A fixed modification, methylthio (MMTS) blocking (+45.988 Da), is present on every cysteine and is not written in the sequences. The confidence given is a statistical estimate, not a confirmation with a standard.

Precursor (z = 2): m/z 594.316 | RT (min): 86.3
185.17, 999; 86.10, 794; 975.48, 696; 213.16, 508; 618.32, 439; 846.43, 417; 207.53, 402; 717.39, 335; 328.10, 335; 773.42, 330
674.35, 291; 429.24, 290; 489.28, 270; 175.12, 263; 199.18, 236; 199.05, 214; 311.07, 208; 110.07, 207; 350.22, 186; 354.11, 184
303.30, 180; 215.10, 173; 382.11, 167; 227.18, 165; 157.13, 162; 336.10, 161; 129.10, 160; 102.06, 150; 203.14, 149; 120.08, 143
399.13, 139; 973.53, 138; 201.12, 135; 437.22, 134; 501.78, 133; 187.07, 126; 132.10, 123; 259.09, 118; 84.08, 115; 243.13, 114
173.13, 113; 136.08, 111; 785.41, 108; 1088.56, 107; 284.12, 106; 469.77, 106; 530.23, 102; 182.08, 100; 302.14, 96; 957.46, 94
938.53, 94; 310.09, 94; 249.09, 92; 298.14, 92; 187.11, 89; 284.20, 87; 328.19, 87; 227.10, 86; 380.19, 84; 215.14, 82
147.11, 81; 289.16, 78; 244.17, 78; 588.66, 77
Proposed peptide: VLEEVESLNR (99%)
PTMs: none; Source protein: Integrator complex subunit 7 (Ints7, Q7TQK1); Position in protein: 755-764; Organism: Mus musculus; Neutral mass: 1186.617 Da
Annotation: 86.10 = L/I immonium, 102.06 = E immonium, 175.12 = y_1, 185.17 = a_2, 213.16 = b_2, 289.16 = y_2, 429.24 = int. VESL, 489.28 = y_4, 618.32 = y_5, 717.39 = y_6, 846.43 = y_7, 957.46 = y_8-H2O, 975.48 = y_8, 1088.56 = y_9

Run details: The sample analysed here came from Mus musculus. Recorded for this sample: strain: TSGFP trophoblast stem cell line; material: trophoblast stem cells; genotype: Tbl1x-3xFlag overexpression; treatment: PD0325901; dose: 3 µM; extract: anti-FLAG co-immunoprecipitation of nuclear extract, on-bead digest; method: Q Exactive HF. Digestion enzyme: trypsin. The fragments were produced by HCD.